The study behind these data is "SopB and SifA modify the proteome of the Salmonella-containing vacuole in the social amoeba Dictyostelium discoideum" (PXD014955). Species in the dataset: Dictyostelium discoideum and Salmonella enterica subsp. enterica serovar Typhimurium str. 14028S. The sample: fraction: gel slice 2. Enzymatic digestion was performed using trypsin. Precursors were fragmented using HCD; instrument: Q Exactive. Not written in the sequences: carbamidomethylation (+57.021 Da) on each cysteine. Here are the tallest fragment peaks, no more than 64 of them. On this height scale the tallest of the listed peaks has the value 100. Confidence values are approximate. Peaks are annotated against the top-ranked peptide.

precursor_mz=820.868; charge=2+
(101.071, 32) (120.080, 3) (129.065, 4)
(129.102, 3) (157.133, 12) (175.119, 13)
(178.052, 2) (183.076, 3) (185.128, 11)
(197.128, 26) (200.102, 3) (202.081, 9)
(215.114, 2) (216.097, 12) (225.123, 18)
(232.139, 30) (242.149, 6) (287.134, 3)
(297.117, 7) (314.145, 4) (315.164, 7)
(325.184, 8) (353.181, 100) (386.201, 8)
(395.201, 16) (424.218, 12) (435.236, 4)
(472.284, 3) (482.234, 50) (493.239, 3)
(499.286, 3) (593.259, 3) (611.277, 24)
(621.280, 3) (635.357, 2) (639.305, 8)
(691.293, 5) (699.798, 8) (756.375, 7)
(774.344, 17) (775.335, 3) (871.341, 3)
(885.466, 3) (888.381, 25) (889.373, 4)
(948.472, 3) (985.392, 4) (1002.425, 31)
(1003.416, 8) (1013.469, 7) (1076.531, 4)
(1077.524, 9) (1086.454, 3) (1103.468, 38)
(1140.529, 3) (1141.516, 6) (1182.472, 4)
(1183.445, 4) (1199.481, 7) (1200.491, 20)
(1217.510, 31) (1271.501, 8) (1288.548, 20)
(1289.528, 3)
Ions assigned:
  175.119 y1+ +R
  232.139 y2+ +G
  395.201 y3+ +Y
  482.234 y4+ +S
  611.277 y5+ +E
  774.344 y6+ +Y
  888.381 y7+ +N
  1002.425 y8+ +N
  1103.468 y9+ +T
  1217.510 y10+ +N
  1288.548 y11+ +A
  225.123 b2+ +(pyro)-QI
  353.181 b3+ +Q
  424.218 b4+ +A
  639.305 b6+ +NT
  215.114 y2-NH3+
  593.259 y5-H2O+
  985.392 y8-NH3+
  1086.454 y9-NH3+
  1200.491 y10-NH3+
  699.798 y12-H2O++
  197.128 a2+
  325.184 a3+
  200.102 internal QA
  216.097 internal NT
  242.149 internal IQ
  287.134 internal ANT
  314.145 internal QAN
  101.071 imm(Q)
Ranking:
1. (pyro)-QIQANTNNYESYGR, almost certain, 99%
Modified residues: cyclisation to pyroglutamate on the N-terminus
Explained intensity: 76%
Cleavages seen: 12 of 13
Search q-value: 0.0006
Protein match: Uncharacterized protein (DDB_G0273247, Q557C7)
Position in protein: 1323-1336
Organism: Dictyostelium discoideum
Precursor neutral mass: 1639.721 Da
Residues whose order the peaks leave open: Q1-I2